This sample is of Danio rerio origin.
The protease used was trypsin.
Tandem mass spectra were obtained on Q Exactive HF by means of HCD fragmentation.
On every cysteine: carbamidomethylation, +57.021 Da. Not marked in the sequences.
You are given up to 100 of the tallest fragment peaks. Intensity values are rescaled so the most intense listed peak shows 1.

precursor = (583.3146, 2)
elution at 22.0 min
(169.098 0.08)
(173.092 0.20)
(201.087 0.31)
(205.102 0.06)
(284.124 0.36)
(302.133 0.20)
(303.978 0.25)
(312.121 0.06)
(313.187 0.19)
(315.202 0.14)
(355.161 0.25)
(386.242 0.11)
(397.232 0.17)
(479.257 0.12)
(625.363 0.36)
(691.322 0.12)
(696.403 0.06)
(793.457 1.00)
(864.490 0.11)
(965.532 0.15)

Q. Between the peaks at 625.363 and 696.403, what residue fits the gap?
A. The residue mass of alanine (A) is 71.037, which matches the gap of 71.040.

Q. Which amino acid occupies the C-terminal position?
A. That is lysine (K).

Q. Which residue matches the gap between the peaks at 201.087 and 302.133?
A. Here the gap is 101.046, a match for threonine (T) with its residue mass of 101.048.

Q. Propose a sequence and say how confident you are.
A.
  AETAPAPAAAPAK: 0.99

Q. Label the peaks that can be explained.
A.
| m/z | ion |
|---|---|
| 315.202 | y3 |
| 386.242 | y4 |
| 625.363 | y7 |
| 313.187 | y7 2+ |
| 696.403 | y8 |
| 793.457 | y9 |
| 397.232 | y9 2+ |
| 864.490 | y10 |
| 965.532 | y11 |
| 201.087 | b2 |
| 302.133 | b3 |
| 284.124 | b3-H2O |
| 355.161 | b4-H2O |
| 173.092 | a2 |
| 169.098 | internal AP |
| 479.257 | internal PAPAAA |

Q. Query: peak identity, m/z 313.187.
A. Peak at m/z 313.187, assigned y7 2+: the last 7 residues (PAAAPAK), charge 2+.

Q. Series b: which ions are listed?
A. b2 and b3.